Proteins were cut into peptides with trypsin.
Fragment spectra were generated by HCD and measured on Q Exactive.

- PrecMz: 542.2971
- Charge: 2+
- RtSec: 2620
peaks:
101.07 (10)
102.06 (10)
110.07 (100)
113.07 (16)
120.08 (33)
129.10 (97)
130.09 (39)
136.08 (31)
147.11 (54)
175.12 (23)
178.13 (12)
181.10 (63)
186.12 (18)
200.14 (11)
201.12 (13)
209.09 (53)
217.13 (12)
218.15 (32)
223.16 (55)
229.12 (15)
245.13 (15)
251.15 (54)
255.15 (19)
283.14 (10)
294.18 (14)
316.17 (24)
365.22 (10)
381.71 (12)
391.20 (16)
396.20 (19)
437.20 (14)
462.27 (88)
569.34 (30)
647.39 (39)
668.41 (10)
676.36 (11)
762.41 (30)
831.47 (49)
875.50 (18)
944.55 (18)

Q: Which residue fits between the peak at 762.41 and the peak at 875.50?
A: A gap of 113.09 fits leucine or isoleucine (L/I), residue mass 113.08.

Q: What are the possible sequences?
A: (-17.03)-QPLDGKPFAK
Certainty: 0.99
Other contenders: -

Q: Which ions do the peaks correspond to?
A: {"Q immonium": 101.07, "F immonium": 120.08, "y1-18": 129.10, "y1-17": 130.09, "y1": 147.11, "a2": 181.10, "int. GK": 186.12, "y2-18": 200.14, "y2-17": 201.12, "b2": 209.09, "int. PF-28": 217.13, "y2": 218.15, "int. LD": 229.12, "int. PF": 245.13, "a3": 294.18, "int. PFA": 316.17, "y3": 365.22, "y7^2+": 381.71, "b4": 437.20, "y4": 462.27, "y6": 647.39, "y7": 762.41, "y8": 875.50}

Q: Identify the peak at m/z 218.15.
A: m/z 218.15 is identified as y2, representing the last 2 residues (AK), charge 1+.

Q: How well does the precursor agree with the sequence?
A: The theoretical m/z is 542.2953, which gives an error of +3.3 ppm.

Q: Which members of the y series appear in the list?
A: y1, y2, y3, y4, y6, y7 and y8.